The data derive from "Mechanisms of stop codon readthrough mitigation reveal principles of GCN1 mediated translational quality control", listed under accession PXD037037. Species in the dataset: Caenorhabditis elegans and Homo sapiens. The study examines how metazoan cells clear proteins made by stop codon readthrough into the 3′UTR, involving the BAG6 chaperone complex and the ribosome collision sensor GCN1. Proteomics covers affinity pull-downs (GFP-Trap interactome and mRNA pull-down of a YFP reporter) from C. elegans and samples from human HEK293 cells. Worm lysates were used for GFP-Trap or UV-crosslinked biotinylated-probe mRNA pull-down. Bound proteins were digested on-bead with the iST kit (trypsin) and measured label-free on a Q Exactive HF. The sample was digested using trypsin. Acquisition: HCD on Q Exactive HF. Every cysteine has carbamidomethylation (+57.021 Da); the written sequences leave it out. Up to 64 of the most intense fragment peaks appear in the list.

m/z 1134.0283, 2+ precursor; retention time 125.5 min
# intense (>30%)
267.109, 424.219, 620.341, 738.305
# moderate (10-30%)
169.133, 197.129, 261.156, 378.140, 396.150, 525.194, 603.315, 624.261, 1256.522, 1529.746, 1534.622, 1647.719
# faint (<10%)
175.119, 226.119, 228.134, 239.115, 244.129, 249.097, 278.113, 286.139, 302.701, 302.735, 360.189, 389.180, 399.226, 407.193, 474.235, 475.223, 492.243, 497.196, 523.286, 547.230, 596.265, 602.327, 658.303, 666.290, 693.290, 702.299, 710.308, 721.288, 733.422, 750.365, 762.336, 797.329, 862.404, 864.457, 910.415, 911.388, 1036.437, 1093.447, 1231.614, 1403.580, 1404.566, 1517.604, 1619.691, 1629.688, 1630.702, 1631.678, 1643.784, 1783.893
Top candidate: HEEEVNPSNGYFMIPVYNK
Est. probability: 99%
Modified residues: none | Molecular formula: C102H147N25O32S | Theoretical neutral mass: 2266.0365 Da | Explained intensity: 84% | Bond coverage: 14 of 18 | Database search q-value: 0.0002 | Measured neutral mass: 2266.042 Da | Residues whose order the peaks leave open: H1-E2, P7-N9, N18-K19
Fragment ions: 169.133 internal PV-CO, 197.129 internal PV, 239.115 a2, 244.129 y2-NH3, 249.097 b2-H2O, 261.156 y2, 267.109 b2, 278.113 internal YN, 360.189 internal PVY, 378.140 b3-H2O, 396.150 b3, 407.193 y3-NH3, 424.219 y3, 474.235 internal PVYN, 497.196 a4, 523.286 y4, 525.194 b4, 547.230 b10++, 596.265 a5, 603.315 y5-NH3, 620.341 y5, 624.261 b5, 666.290 internal PSNGYF, 693.290 b12-H2O++, 702.299 b12++, 710.308 a6, 733.422 y6, 738.305 b6, 864.457 y7, 1036.437 b9, 1093.447 b10, 1231.614 y10, 1256.522 b11, 1403.580 b12, 1517.604 b13-NH3, 1529.746 y13, 1534.622 b13, 1629.688 b14-H2O, 1630.702 b14-H2O M+1, 1643.784 y14, 1647.719 b14